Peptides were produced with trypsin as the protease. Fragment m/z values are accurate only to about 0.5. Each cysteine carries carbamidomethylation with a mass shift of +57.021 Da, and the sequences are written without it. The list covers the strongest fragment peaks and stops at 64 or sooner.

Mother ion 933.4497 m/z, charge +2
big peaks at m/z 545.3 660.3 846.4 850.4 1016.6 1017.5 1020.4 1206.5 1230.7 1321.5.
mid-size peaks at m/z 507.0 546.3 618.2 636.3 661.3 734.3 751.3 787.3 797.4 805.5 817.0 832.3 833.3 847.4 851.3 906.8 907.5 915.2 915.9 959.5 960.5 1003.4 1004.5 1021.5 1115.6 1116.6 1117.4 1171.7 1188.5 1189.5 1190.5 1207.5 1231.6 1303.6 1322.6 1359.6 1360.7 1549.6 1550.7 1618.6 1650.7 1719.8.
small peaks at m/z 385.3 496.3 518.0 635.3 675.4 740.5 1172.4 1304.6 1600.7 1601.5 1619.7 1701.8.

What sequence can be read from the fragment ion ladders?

The 2+ precursor ion, m/z 933.4497, has neutral mass 1864.885 Da.

Beginning at water plus a proton (19.018), read the y ions from the C-terminus:
y ion 545.3: +526.3 = a stretch of undetermined residues
y ion 660.3: +115.0 = D
y ion 846.4: +186.1 = W
y ion 959.5: +113.1 = L/I
y ion 1016.6: +57.1 = G
y ion 1115.6: +99.0 = V
y ion 1230.7: +115.1 = D
y ion 1359.6: +128.9 = E
y ion 1549.6: +190.0 = a stretch of undetermined residues
y ion 1650.7: +101.1 = T
MH+ minus the last y ion: 215.2 = maybe K/Q + S, or N + T; order not shown

b series (read from the N-terminus; start 1.007, a proton):
b ion 636.3: +635.3 = a stretch of undetermined residues
b ion 751.3: +115.0 = D
b ion 850.4: +99.1 = V
b ion 907.5: +57.1 = G
b ion 1020.4: +112.9 = L/I
b ion 1206.5: +186.1 = W
b ion 1321.5: +115.0 = D
b ion 1618.6: +297.1 = maybe C(+57.02) + H; order not shown
b ion 1719.8: +101.2 = T
Difference between MH+ less water and the last b ion: 128.1 = K/Q

That gives <215.2>T<190.0>EDVGLWD<297.1>T(K/Q); these steps do not settle the rest. Read L as L or I.

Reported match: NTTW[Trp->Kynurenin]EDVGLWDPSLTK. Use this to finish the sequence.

NT weighs 215.091, for the gap of 215.2.
W[Trp->Kynurenin] weighs 190.074, for the gap of 190.0.
PSL weighs 297.169, for the gap of 297.1.
Calculated mass 1864.884 Da; observed 1864.885 Da.

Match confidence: fairly confident, 90%
Ions assigned:
* 1016.6 = y9
* 545.3 = y5
* 846.4 = y7
* 660.3 = y6
* 1206.5 = b10
* 1017.5 = y9 iso1
* 1230.7 = y11
* 1321.5 = b11
* 850.4 = b7
* 1020.4 = b9
* 1115.6 = y10
* 832.3 = b7-H2O
* 1231.6 = y11 iso1
* 847.4 = y7 iso1
* 1189.5 = b10-NH3
* 1188.5 = b10-H2O
* 661.3 = y6 iso1
* 546.3 = y5 iso1
* 1207.5 = b10 iso1
* 1322.6 = b11 iso1
* 1359.6 = y12
* 1549.6 = y13
* 1116.6 = y10 iso1
* 959.5 = y8
* 1003.4 = b9-NH3
* 851.3 = b7 iso1
* 1360.7 = y12 iso1
* 1618.6 = b14
* 1021.5 = b9 iso1
* 1550.7 = y13 iso1
* 817.0 = y14-H2O^2
* 1004.5 = b9-NH3 iso1
* 1719.8 = b15
* 1650.7 = y14
* 751.3 = b6
* 907.5 = b8
* 960.5 = y8 iso1
* 636.3 = b5
* 1190.5 = b10-NH3 iso1
* 618.2 = b5-H2O
* 734.3 = b6-NH3
* 1303.6 = b11-H2O
* 1701.8 = b15-H2O
* 1619.7 = b14 iso1
* 1600.7 = b14-H2O